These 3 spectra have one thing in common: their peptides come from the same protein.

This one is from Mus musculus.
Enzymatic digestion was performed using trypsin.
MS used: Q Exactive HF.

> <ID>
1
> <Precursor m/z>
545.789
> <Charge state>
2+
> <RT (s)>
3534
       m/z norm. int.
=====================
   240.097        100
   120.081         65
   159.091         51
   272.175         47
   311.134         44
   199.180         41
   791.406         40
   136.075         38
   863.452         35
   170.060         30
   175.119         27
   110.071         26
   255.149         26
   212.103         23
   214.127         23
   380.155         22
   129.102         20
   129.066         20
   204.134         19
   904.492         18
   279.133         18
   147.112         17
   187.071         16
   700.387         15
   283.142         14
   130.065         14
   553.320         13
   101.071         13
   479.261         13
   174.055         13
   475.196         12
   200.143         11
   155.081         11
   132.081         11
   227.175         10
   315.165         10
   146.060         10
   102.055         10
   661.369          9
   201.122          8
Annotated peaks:
y1 +K: 147.112
y2 +G: 204.134
y7: 791.406
y8 +L: 904.492
y1-H2O: 129.102
a2: 272.175
internal-TNV: 315.165
internal-C(+57.02)TNV: 475.196
imm(W): 159.091
ID: WLC(+57.02)TNVLGK 0.99

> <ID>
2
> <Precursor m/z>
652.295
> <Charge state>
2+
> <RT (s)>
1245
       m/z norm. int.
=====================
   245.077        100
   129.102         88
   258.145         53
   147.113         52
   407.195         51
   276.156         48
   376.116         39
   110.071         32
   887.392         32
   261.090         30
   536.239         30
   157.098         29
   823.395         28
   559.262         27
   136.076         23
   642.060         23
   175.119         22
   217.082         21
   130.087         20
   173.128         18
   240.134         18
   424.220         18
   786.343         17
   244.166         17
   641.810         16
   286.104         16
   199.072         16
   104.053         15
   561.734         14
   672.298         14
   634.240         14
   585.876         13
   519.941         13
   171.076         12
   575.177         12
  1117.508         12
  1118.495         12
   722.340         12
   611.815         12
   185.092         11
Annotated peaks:
y1 +K: 147.113
y4 +GGY: 424.220
y6 +TM(+15.99): 672.298
y7 +N: 786.343
y8 +T: 887.392
b2 +ES: 217.082
y1-H2O: 129.102
y1-NH3: 130.087
y4-NH3: 407.195
y8-CH4SO: 823.395
b2-H2O: 199.072
b3-H2O: 286.104
imm(M): 104.053
imm(Y): 136.076
ID: ESSLTNTM(+15.99)GGYK 0.99

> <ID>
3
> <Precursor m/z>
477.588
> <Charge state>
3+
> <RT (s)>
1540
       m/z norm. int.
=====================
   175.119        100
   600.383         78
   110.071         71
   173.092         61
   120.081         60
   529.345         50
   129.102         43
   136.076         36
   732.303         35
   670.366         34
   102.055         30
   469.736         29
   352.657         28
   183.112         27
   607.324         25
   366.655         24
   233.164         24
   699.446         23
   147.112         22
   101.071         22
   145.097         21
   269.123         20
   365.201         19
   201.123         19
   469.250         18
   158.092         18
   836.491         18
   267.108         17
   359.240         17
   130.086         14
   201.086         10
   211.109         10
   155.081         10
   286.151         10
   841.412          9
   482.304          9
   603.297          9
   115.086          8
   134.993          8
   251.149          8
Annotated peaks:
y1 +R: 175.119
y3 +LA: 359.240
y5 +GL: 529.345
y6 +A: 600.383
y7 +V: 699.446
b2 +AE: 201.086
b6: 732.303
b6++: 366.655
y1-NH3: 158.092
y11-NH3++: 607.324
a2: 173.092
internal-HE: 267.108
imm(Q): 101.071
imm(E): 102.055
imm(H): 110.071
ID: AEQHEHVAGLLAR 0.99

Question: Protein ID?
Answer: Death-associated protein kinase 1 (Dapk1, Q80YE7).

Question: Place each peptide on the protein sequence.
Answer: AEQHEHVAGLLAR (652-664), WLCTNVLGK (1039-1047), ESSLTNTMGGYK (1265-1276).

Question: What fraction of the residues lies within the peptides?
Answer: 2% (34 of 1442 residues).